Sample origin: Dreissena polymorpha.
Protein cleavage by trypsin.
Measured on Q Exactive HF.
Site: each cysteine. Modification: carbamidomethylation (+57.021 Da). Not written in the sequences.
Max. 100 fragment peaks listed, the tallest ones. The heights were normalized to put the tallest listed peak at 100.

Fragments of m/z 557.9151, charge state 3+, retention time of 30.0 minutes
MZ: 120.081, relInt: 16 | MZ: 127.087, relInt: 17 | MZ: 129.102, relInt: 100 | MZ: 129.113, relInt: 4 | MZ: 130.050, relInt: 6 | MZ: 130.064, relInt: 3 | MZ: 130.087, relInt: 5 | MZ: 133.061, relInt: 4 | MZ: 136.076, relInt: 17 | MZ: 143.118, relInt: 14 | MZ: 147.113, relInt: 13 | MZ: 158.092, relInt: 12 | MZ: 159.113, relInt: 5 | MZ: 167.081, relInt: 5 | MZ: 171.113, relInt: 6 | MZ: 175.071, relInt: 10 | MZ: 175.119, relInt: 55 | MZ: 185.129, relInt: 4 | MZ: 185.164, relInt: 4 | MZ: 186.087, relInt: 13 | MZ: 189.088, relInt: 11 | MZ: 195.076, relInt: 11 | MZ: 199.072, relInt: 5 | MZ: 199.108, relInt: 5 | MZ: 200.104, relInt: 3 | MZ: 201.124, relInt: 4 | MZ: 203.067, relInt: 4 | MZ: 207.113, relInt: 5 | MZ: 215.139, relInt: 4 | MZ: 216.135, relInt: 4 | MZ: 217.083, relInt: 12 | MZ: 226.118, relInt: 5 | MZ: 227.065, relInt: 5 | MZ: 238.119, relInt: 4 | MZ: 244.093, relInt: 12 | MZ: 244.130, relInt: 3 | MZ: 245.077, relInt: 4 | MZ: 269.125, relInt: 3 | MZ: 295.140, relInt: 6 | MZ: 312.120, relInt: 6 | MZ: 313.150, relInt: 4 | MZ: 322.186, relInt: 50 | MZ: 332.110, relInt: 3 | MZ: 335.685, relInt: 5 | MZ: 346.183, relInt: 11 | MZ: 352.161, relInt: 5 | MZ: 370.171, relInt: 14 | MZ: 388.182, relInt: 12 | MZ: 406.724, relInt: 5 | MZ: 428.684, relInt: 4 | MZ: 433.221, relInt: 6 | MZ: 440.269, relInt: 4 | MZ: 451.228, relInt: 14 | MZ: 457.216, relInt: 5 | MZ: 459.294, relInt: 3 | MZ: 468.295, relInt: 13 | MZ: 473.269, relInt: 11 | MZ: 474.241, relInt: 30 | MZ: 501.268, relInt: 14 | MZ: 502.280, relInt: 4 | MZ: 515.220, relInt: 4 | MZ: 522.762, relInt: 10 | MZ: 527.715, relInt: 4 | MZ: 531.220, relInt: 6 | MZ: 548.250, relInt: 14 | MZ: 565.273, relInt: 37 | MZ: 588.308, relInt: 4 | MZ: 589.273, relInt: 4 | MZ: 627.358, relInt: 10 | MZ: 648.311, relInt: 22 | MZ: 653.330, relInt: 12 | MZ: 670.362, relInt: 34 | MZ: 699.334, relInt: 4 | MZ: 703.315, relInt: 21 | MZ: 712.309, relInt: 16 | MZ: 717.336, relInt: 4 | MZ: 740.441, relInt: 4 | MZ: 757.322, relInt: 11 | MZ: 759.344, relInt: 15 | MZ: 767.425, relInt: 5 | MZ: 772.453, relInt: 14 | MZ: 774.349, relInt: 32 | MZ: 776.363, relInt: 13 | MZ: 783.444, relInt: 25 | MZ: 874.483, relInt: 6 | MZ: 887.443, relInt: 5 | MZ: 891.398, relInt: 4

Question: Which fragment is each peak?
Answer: {"120.081": "imm. F", "129.113": "imm. R", "158.092": "y1-17", "175.071": "a2", "175.119": "y1", "203.067": "b2", "226.118": "y3^2", "313.150": "b3-18", "322.186": "y2", "332.110": "internal-SED", "370.171": "b4-18", "388.182": "b4", "433.221": "y3-18", "451.228": "y3", "473.269": "a5", "501.268": "b5", "548.250": "y4-17", "565.273": "y4", "588.308": "b6", "648.311": "y5-64", "699.334": "b7-18", "712.309": "y5", "717.336": "b7", "776.363": "y6-64", "891.398": "y7-64"}

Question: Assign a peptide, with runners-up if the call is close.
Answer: DSKGISEDQM[+15.9949]NEFR, 0.99

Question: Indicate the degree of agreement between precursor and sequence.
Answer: theoretical_mz=557.9141; error=+1.7 ppm.

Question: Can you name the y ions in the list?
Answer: y1, y2, y3, y4 and y5.

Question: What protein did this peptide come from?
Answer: F-actin cross-linking protein (DPMN_090261, A0A9D4KXE1), residues 737 to 750.

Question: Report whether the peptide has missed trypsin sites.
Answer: Count: 1. Location: after K3.